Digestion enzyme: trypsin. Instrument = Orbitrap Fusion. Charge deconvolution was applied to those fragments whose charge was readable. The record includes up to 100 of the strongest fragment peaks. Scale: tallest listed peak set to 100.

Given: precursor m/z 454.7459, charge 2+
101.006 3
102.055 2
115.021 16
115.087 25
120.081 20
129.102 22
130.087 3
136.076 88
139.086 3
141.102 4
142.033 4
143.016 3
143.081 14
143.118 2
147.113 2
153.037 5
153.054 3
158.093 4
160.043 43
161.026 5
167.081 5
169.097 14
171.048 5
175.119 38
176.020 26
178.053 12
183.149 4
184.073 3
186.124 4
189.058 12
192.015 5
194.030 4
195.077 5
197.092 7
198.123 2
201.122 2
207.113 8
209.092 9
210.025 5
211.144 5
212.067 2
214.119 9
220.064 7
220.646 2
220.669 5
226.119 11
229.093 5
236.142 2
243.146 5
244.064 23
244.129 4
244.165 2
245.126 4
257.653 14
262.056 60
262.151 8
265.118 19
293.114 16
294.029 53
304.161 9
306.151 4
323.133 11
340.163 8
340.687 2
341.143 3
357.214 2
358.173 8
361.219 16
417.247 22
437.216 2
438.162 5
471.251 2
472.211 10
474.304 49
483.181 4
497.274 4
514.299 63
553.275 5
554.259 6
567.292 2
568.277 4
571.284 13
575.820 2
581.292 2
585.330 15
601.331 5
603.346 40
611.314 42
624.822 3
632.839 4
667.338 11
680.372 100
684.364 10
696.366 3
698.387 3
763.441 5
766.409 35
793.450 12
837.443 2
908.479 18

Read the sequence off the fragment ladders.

With m/z 454.7459 and charge 2+, the precursor has a neutral mass of 907.477 Da.

y ladder (C-terminus first), start = water + proton (19.018):
y1 175.119: +156.101 = R
y2 262.151: +87.032 = S
y3 361.219: +99.068 = V
y4 474.304: +113.085 = L/I
y5 603.346: +129.042 = E
y6 766.409: +163.063 = Y
y7 837.443: +71.034 = A
Final y -> MH+: 71.04 = A

The peptide assignment is AAYELVSR, for which the calculated mass is 907.476 Da. The mass differences alone cannot distinguish L from I.

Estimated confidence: 0.99
Identified fragments: y1 at 175.12, y2 at 262.15, y3 at 361.22, y4 at 474.30, y5 at 603.35, y6 at 766.41, y7 at 837.44, b2 at 143.08, y1-NH3 at 158.09, y2-NH3 at 245.13, y5-H2O at 585.33, a2 at 115.09, prec at 908.48, imm. E at 102.06, imm. Y at 136.08